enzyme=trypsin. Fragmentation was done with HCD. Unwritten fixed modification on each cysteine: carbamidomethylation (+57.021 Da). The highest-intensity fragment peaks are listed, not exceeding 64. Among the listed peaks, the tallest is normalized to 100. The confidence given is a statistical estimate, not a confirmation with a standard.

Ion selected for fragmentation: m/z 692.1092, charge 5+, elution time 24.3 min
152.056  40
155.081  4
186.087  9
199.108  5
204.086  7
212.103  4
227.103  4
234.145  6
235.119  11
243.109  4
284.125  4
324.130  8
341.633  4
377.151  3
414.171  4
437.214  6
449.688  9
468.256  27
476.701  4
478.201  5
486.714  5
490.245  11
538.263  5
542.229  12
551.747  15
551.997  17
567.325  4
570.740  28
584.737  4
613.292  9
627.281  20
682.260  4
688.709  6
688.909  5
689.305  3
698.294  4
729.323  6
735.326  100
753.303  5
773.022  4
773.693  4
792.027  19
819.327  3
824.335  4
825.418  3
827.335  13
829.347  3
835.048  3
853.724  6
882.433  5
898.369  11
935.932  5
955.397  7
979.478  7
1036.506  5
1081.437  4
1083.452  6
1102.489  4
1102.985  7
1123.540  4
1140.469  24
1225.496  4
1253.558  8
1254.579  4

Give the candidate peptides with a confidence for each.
{"DAHLTCEAGQGIPEGTCHAAQESGPGEEVPHSK": 0.99}

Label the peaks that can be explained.
735.326 (y21^3+), 570.740 (b11^2+), 468.256 (y4), 1140.469 (b11), 627.281 (b12^2+), 792.027 (y23^3+), 827.335 (b7), 542.229 (b10^2+), 490.245 (y9^2+), 898.369 (b8), 235.119 (internal PH), 186.087 (internal GQ), 449.688 (b8^2+), 324.130 (b3), 1253.558 (b12), 1102.985 (b21^2+), 979.478 (y9), 955.397 (b9), 853.724 (y25^3+), 1083.452 (b10), 234.145 (y2), 688.709 (parent-NH3^5+), 437.214 (b4), 199.108 (internal PE-CO), 478.201 (b9^2+), 882.433 (y8), 688.909 (parent-NH3^5+ M+1), 1036.506 (y10), 538.263 (b5), 567.325 (y5), 1102.489 (y21^2+), 414.171 (b7^2+), 243.109 (internal GQG), 1123.540 (y11), 773.022 (y22^3+), 227.103 (internal PE), 212.103 (internal GPG), 682.260 (internal PEGTCH), 698.294 (b6), 284.125 (internal PEG), 155.081 (internal GP), 825.418 (y7)

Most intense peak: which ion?
The m/z 735.326 peak is y21^3+, meaning the last 21 residues (PEGTCHAAQESGPGEEVPHSK), charge 3+.

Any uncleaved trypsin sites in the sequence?
No missed cleavages.

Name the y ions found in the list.
y2, y4, y5, y7, y8, y9, y10, y11, y21, y22, y23 and y25.

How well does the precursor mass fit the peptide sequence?
A theoretical m/z of 692.1094 puts the error at -0.3 ppm.